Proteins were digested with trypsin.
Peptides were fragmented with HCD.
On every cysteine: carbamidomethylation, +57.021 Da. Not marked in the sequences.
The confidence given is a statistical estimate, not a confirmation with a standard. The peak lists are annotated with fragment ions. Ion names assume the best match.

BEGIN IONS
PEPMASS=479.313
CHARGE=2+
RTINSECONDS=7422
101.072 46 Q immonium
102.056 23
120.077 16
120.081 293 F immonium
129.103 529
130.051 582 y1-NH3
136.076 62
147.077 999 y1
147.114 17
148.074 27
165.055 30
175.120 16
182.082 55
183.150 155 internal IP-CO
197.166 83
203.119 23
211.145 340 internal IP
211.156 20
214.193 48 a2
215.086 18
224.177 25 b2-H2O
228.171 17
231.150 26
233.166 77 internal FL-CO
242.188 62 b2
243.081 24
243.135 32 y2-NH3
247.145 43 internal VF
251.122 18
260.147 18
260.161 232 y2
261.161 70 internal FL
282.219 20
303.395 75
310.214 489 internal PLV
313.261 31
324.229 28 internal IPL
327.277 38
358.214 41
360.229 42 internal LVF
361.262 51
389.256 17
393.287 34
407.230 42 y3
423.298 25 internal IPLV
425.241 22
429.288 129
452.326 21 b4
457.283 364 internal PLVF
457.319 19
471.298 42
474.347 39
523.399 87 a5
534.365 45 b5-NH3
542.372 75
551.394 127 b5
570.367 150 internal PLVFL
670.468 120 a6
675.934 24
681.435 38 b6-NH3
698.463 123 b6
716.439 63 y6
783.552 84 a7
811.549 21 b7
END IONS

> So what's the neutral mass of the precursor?
That works out to 956.611 Da: (m/z − 1.00728) × 2.

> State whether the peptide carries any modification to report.
No reportable modification.

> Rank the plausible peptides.
KIPLVFLQ (confidence 98%)

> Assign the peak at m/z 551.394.
The m/z 551.394 peak is b5, meaning the first 5 residues (KIPLV), charge 1+.